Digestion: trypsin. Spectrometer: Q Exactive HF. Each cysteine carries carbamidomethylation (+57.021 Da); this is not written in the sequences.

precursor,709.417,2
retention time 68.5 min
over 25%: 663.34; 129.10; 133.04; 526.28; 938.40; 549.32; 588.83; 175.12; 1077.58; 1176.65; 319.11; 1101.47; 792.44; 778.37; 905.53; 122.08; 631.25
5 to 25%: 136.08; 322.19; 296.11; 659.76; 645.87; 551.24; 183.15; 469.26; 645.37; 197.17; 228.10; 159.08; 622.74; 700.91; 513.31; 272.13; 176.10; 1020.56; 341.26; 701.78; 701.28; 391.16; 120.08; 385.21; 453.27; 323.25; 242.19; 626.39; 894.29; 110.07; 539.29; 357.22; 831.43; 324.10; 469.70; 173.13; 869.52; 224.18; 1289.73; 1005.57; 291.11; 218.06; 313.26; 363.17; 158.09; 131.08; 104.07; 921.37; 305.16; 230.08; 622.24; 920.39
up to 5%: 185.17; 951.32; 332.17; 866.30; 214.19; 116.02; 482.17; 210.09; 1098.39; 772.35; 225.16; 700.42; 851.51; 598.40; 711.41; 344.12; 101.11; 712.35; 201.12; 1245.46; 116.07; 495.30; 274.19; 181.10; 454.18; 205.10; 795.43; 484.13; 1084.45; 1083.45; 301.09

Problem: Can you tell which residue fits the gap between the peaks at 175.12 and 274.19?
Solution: gap=99.07; residue=valine (V); residue mass=99.07

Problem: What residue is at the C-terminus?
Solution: The residue is arginine (R).

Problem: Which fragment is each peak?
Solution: {"175.12": "y1", "274.19": "y2", "549.32": "y4", "792.44": "y6", "905.53": "y7", "453.27": "y7^2", "1020.56": "y8", "1077.58": "y9", "539.29": "y9^2", "1176.65": "y10", "588.83": "y10^2", "1289.73": "y11", "645.37": "y11^2", "242.19": "b2", "341.26": "b3", "513.31": "b5", "626.39": "b6", "869.52": "b8", "158.09": "y1-NH3", "224.18": "b2-H2O", "225.16": "b2-NH3", "323.25": "b3-H2O", "495.30": "b5-H2O", "851.51": "b8-H2O", "101.11": "a1", "214.19": "a2", "313.26": "a3", "598.40": "a6", "700.91": "p-NH3^2", "272.13": "internal-VGD", "357.22": "internal-DIK", "385.21": "internal-IVGD", "391.16": "internal-DFQ", "120.08": "imm. F", "645.87": "y11^2 M+1"}

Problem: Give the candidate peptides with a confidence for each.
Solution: KIVGDIKDFQVR 99%
Likely co-fragmented peptide: TGCYCDHGFFR/2 at m/z 710.29, with b2 159.08, b3 319.11, y2 322.19, y3 469.26, b4 482.17, y4 526.28, y5 663.34, y6 778.37, b7 894.29, y7 938.40, b8 951.32, b9 1098.39, y8 1101.47, b10 1245.46